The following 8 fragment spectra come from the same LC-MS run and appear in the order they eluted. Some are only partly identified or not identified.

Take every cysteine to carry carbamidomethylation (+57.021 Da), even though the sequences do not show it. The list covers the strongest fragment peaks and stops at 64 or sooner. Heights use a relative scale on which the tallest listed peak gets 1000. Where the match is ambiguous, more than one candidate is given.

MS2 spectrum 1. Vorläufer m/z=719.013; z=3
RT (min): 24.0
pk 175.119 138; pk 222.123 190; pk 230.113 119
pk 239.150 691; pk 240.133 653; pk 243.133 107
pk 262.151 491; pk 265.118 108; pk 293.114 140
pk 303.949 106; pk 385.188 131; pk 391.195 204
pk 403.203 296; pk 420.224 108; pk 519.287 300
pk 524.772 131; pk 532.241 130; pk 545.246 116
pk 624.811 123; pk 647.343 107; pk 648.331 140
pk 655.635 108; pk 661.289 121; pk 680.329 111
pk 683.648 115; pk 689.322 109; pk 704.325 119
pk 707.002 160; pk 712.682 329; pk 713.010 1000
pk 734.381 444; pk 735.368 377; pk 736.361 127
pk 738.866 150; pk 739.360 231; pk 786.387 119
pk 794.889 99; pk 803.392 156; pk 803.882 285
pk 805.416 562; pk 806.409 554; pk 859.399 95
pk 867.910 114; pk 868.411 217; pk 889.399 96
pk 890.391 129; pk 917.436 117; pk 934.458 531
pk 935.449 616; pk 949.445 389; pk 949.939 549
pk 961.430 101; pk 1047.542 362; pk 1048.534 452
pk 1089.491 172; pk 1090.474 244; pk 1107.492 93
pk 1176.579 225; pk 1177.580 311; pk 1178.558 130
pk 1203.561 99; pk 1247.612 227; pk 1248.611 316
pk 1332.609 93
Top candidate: QKYEETQAELEASQKESR via the M+1 peak (weak, 45%); QKYEETQAELEASQ[Deamidated]KESR (weak, 40%)
Source protein: Myosin-4 (Myh4, Q5SX39); Location: 1462-1479; Precursor neutral mass: 2154.017 Da (M+1 peak)
Ions assigned for the first candidate: 713.010 p-17(3+) | 239.150 b2-18 | 240.133 b2-17 | 805.416 y7 | 949.939 y16(2+)+i | 934.458 y8 | 262.151 y2 | 734.381 y6 | 949.445 y16(2+) | 1047.542 y9 | 712.682 p-18(3+) | 1248.611 y11+i | 1177.580 y10+i | 519.287 y4 | 403.203 b3-17 | 1090.474 b9-17 | 1247.612 y11 | 1176.579 y10 | 868.411 y15(2+)+i | 391.195 y3 | 1089.491 b9-18 | 803.392 y14(2+) | 738.866 y13(2+) | 293.114 int. YE | 175.119 y1 | 532.241 b4-17 | 890.391 b7-17 | 661.289 b5-17 | 230.113 int. TQ | 917.436 y8-17 | 545.246 b9-18(2+) | 867.910 y15(2+) | 265.118 int. YE-28 | 420.224 b3 | 647.343 y5 | 243.133 int. EL | 961.430 b8-17 | 1203.561 b10-17 | 889.399 b7-18 | 859.399 y15-17(2+) | 1107.492 b9

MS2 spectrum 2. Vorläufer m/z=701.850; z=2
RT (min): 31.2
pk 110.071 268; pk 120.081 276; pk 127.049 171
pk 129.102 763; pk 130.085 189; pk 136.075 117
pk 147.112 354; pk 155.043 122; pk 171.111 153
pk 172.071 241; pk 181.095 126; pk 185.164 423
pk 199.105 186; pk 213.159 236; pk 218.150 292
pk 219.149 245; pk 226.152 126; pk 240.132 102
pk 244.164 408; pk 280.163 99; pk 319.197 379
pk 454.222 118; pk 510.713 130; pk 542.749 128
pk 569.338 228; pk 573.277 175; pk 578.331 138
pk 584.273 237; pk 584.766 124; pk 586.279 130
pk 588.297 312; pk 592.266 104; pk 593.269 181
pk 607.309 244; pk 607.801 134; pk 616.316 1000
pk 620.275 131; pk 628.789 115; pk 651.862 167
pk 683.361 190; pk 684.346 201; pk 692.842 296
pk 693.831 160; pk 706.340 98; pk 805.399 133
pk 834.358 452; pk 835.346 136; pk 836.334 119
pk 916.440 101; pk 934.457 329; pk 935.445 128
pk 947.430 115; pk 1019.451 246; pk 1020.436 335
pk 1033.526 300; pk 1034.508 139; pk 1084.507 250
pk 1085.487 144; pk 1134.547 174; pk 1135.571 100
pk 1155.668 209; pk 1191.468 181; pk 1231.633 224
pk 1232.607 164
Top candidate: GNPTVEVDLHTAK and a sodium ion in place of a proton (+21.982 Da), position not fixed by the fragments (strong, 90%)
Source protein: Beta-enolase (Eno3, P21550); Location: 16-28; Precursor neutral mass: 1401.685 Da
Ions assigned: 616.316 y11(2+) | 129.102 y1-18 | 834.358 b8 | 319.197 y3 | 147.112 y1 | 934.457 y8 | 1033.526 y9 | 692.842 p-18(2+) | 218.150 y2 | 110.071 immonium H | 1084.507 b10 | 607.309 y11-18(2+) | 172.071 b2 | 584.273 b11-18(2+) | 569.338 y5 | 1231.633 y11 | 130.085 y1-17 | 199.105 int. PT | 593.269 b11(2+) | 171.111 int. PT-28 | 607.801 y11-17(2+) | 620.275 b12-17(2+) | 542.749 b10(2+) | 181.095 int. PT-18 | 584.766 b11-17(2+) | 155.043 b2-17 | 628.789 b12(2+) | 947.430 b9 | 916.440 y8-18 | 706.340 y6

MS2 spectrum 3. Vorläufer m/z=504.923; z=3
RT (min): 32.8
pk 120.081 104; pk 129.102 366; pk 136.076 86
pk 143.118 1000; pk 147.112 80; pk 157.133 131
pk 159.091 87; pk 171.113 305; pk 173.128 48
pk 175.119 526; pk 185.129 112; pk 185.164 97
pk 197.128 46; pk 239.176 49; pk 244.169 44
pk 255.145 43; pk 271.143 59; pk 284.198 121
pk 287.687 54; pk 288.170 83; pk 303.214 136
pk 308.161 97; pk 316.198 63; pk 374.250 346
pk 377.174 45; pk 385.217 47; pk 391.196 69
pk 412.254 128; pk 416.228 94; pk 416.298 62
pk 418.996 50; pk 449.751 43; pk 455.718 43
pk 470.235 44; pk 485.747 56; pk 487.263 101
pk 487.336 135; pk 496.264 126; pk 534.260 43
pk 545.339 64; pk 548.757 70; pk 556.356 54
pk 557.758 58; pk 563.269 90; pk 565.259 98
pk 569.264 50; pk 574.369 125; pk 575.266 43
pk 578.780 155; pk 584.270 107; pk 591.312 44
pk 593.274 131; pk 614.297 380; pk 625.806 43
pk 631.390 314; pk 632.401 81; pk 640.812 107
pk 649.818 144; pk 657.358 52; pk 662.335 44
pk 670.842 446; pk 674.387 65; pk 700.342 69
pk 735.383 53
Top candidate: GILAADESTGSIAKR with an aluminium ion in place of three protons (+23.958 Da) (unlocalised) (strong, 90%)
Precursor neutral mass: 1511.747 Da
Ions assigned: 143.118 a2 | 175.119 y1 | 374.250 y3 | 631.390 y6 | 171.113 b2 | 303.214 y2 | 487.336 y4 | 157.133 int. LA-28 | 574.369 y5 | 284.198 b3 | 185.129 int. LA | 565.259 b6 | 316.198 y6(2+) | 556.356 y5-18 | 287.687 y5(2+) | 244.169 y4(2+)

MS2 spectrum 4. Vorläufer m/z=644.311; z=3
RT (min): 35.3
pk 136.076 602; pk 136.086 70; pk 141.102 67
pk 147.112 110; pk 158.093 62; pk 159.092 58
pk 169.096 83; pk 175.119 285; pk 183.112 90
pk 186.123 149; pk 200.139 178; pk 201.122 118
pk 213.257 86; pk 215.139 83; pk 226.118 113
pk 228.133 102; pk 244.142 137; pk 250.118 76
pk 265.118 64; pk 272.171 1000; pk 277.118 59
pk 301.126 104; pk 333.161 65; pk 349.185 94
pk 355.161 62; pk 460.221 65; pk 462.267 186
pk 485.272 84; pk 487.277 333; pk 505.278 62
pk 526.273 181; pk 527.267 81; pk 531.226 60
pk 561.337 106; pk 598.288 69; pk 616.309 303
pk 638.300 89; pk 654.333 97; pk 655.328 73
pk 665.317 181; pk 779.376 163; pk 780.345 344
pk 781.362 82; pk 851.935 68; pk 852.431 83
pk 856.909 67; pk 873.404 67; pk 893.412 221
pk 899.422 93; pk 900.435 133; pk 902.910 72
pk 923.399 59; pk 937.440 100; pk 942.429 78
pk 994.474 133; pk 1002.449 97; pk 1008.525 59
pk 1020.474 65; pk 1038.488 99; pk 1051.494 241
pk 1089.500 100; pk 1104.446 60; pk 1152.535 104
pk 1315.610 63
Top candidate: KGADIMYTGTLDCW[Oxidation]RK (moderate, 70%)
Precursor neutral mass: 1929.911 Da
Ions assigned: 136.076 immonium Y | 780.345 y5 | 487.277 y3-18 | 616.309 b6 | 1051.494 y8 | 893.412 y6 | 665.317 y4 | 779.376 b7 | 186.123 b2 | 994.474 y7 | 147.112 y1 | 1152.535 y9 | 937.440 b9 | 1038.488 b10 | 638.300 p-18(3+) | 485.272 b5 | 215.139 int. TL | 169.096 b2-17 | 873.404 y14(2+) | 460.221 b9-18(2+) | 1020.474 b10-18 | 333.161 y4(2+) | 265.118 int. YT | 1315.610 y10 | 355.161 b4-17 | 159.092 immonium W

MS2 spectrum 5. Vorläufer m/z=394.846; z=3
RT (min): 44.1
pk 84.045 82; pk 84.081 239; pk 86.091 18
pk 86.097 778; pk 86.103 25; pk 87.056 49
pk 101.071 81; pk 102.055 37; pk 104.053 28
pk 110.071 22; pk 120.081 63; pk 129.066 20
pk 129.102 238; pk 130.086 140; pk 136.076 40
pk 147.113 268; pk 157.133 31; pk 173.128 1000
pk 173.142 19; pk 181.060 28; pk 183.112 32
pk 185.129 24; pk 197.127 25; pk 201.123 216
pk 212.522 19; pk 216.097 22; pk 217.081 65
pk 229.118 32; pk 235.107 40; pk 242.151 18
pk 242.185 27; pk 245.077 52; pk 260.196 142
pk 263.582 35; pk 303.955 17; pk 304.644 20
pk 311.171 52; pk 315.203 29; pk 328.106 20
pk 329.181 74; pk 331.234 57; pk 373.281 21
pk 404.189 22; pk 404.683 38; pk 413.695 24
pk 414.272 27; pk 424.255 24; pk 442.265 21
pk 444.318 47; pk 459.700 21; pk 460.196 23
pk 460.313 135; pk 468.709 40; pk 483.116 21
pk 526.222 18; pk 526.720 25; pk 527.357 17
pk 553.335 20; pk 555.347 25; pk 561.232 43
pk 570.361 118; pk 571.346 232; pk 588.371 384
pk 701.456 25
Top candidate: LDEAEQLALK plus an iron(III) ion in place of three protons (+52.911 Da), site not determined (weak, 45%); LDEAEQIALK with an iron(III) ion in place of three protons (+52.911 Da); the site is not settled (weak, 45%)
Mass alone cannot separate the I and L versions.
Precursor neutral mass: 1181.516 Da
Ions assigned for the first candidate: 86.097 immonium L/I | 147.113 y1 | 84.081 immonium K-17 | 129.102 y1-18 | 201.123 a2 | 260.196 y2 | 130.086 y1-17 | 84.045 immonium E-18 | 101.071 immonium Q | 331.234 y3 | 444.318 y4 | 102.055 immonium E | 229.118 b2 | 242.185 y2-18 | 555.347 y5-17 | 526.222 y9-18(2+)

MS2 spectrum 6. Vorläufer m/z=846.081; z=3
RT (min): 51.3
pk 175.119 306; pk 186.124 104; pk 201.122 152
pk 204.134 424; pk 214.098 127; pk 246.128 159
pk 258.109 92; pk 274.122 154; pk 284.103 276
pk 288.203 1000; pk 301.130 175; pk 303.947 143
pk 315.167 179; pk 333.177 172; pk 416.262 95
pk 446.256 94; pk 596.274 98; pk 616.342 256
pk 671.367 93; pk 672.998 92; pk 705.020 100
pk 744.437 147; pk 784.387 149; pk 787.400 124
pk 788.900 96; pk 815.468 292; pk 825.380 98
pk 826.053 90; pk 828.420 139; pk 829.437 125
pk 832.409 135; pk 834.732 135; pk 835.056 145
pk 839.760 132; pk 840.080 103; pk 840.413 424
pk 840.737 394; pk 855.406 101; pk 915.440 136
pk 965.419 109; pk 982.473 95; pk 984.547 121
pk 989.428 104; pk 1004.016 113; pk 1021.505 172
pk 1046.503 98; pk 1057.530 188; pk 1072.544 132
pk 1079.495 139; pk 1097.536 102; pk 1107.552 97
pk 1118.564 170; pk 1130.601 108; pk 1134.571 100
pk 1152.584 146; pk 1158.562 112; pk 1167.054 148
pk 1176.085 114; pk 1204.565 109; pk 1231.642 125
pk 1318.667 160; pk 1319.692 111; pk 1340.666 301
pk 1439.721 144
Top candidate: unknown
Precursor neutral mass: 2535.221 Da

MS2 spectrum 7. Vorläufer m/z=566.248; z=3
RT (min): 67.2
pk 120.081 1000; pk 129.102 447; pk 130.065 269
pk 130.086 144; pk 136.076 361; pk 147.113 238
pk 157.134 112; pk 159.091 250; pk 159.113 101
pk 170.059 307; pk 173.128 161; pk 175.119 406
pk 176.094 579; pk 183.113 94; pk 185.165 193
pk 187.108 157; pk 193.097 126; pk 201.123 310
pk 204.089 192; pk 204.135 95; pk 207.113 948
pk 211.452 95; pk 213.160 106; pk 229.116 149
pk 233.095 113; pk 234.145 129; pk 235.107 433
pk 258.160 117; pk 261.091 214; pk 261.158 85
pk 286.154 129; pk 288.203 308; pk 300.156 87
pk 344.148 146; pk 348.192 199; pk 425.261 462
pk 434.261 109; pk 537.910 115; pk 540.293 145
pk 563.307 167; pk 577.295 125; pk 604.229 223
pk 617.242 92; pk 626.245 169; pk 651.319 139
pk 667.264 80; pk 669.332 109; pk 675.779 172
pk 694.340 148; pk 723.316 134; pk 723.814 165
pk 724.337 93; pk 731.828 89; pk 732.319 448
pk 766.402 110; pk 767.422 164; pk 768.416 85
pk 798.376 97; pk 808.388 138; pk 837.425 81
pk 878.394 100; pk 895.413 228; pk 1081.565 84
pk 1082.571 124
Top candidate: SFLVWVNEEDHLR and an iron(III) ion in place of three protons (+52.911 Da), position not fixed by the fragments (strong, 90%)
Source protein: Creatine kinase M-type (Ckm, P07310); Location: 224-236; Precursor neutral mass: 1695.722 Da
Ions assigned: 120.081 immonium F | 207.113 a2 | 425.261 y3 | 235.107 b2 | 175.119 y1 | 288.203 y2 | 159.091 immonium W | 348.192 b3 | 540.293 y4 | 651.319 y5-18 | 669.332 y5 | 731.828 y11(2+)

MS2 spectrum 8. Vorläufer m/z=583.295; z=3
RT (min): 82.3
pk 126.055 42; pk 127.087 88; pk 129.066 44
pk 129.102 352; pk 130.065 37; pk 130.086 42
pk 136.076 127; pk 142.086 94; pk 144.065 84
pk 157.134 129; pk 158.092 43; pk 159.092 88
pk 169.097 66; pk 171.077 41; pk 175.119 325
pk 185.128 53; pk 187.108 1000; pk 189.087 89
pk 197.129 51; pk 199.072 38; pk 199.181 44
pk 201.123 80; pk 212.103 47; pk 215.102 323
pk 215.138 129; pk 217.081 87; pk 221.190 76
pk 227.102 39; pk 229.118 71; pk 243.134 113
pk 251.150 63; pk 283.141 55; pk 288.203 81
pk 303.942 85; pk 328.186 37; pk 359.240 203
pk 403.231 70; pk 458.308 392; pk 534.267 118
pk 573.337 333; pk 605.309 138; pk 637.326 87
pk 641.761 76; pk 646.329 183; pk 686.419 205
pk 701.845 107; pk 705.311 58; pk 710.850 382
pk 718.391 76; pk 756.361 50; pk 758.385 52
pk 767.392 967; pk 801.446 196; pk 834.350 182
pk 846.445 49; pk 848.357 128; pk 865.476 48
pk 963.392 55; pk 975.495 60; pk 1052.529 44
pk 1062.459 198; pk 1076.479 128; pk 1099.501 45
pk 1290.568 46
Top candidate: DVLEEPEIDLDVALR and a sodium ion in place of a proton (+21.982 Da), position not fixed by the fragments (strong, 90%)
Source protein: Titin (Ttn, A2ASS6); Location: 29053-29067; Precursor neutral mass: 1746.863 Da
Ions assigned: 187.108 a2 | 767.392 y13(2+) | 458.308 y4 | 710.850 y12(2+) | 573.337 y5 | 175.119 y1 | 215.102 b2 | 686.419 y6 | 359.240 y3 | 1062.459 b9 | 801.446 y7 | 646.329 y11(2+) | 834.350 b7 | 215.138 int. LE-28 | 157.134 int. AL-28 | 243.134 int. LE | 701.845 y12-18(2+) | 637.326 y11-18(2+) | 288.203 y2 | 201.123 int. ID-28 | 229.118 int. ID | 705.311 b6 | 185.128 int. AL | 758.385 y13-18(2+) | 1290.568 b11 | 158.092 y1-17 | 227.102 int. PE | 328.186 b3

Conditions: Source species: Mus musculus. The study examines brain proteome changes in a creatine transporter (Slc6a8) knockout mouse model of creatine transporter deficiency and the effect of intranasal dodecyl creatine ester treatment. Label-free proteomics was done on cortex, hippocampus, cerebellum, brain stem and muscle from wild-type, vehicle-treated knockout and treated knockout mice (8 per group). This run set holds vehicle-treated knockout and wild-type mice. Enzymatic digestion was performed using trypsin. The mass spectrometer used was Q Exactive HF, with HCD as the fragmentation method.